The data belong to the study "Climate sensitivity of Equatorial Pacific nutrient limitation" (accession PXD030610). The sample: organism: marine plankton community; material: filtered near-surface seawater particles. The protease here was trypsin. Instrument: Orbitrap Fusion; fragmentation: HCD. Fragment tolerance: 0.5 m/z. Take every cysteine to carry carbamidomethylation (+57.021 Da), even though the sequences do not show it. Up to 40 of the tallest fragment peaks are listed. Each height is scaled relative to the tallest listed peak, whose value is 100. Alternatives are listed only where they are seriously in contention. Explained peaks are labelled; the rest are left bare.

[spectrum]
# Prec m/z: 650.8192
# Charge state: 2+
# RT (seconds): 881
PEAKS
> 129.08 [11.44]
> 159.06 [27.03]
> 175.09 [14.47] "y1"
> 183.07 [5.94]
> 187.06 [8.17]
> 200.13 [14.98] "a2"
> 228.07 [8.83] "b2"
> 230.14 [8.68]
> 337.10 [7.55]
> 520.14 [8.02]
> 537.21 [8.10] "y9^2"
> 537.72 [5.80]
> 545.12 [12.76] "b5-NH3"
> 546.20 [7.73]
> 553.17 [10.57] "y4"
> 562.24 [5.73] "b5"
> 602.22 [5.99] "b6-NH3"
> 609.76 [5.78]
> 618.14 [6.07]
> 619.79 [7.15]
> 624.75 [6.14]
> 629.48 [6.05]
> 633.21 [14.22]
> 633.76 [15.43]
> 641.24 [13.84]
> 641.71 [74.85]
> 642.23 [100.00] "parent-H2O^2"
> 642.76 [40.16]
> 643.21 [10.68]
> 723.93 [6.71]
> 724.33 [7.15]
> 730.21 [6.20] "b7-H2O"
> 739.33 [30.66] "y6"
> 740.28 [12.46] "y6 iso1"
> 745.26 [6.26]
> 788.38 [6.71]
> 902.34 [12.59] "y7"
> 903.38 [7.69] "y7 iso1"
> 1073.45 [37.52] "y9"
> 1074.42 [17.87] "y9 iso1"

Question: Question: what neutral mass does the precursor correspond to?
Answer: Neutral mass = 2 × (m/z − 1.00728) = 1299.624 Da.

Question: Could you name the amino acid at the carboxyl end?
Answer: R = arginine.

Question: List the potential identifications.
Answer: QVGNYGESYKR (99%)

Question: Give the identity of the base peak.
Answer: The annotation at m/z 642.23 is parent-H2O^2, which stands for the whole peptide after loss of water.

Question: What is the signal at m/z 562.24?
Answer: m/z 562.24 is b5: the first 5 residues (QVGNY), charge 1+.

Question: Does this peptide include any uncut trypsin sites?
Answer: 1 found, after K10.